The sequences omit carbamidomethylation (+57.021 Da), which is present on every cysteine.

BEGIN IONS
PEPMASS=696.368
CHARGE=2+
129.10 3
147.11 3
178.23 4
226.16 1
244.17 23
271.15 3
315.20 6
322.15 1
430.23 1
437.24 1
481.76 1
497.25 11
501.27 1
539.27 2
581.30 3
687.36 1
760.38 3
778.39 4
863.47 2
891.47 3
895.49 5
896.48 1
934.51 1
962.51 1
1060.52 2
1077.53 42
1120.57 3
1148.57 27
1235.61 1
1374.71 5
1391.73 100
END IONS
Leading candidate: RNPEPPSIADAPK - 99%
Bond coverage: 8 of 12 | Protein: Nuclear pore protein (LOC113493212, A0A7E5VEY7) | Position in protein: 157-169 | Species: Trichoplusia ni | Observed mass: 1390.721 Da | Order taken from the database: R1-N2, P3-E4, P5-S7
Peak identities:
129.10: y1-18
147.11: y1
226.16: y2-18
244.17: y2
271.15: b2
315.20: y3
430.23: y4
437.24: b8-18^2
481.76: b9^2
497.25: b4
501.27: y5
539.27: b10^2
581.30: int PPSIAD
687.36: p-18^2
760.38: b7-18
778.39: b7
863.47: a8
891.47: b8
895.49: y9
934.51: a9
962.51: b9
1077.53: b10
1120.57: a11
1148.57: b11
1391.73: p

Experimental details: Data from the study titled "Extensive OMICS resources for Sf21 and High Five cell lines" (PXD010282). Organisms in this study: Spodoptera frugiperda and Trichoplusia ni. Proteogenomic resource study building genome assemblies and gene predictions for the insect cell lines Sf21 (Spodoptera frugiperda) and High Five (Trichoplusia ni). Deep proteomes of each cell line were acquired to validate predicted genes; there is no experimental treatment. Sample conditions: strain: High Five; material: cells; extract: tryptic peptides, high pH reversed-phase prefractionated; method: MaxQuant Andromeda peak list, HCD FTMS. Proteolytic enzyme: trypsin. The software merged each recognised isotope cluster into one peak at charge 1.